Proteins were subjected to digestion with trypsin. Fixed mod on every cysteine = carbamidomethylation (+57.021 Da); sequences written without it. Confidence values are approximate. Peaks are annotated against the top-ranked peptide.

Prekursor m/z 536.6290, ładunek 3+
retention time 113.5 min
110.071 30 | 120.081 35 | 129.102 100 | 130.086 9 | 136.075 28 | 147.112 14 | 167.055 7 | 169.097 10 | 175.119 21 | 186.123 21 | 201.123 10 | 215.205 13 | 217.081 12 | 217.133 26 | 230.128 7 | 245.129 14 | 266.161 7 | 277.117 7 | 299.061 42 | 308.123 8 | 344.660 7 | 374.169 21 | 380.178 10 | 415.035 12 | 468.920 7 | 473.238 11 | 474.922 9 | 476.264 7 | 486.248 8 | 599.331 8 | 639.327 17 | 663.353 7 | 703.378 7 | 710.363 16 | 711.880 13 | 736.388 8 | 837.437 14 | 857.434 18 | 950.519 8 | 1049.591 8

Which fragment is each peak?
147.112: y1, 486.248: y4, 599.331: y5, 736.388: y6, 837.437: y7, 950.519: y8, 1049.591: y9, 663.353: y11++, 711.880: y12++, 474.922: y12+++, 186.123: b2, 129.102: y1-H2O, 130.086: y1-NH3, 266.161: y2-H2O, 169.097: b2-NH3, 374.169: int(PFE), 473.238: int(PFEV), 110.071: Imm-H, 120.081: Imm-F

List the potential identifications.
GKPFEVLTHLAMHK, probability 99%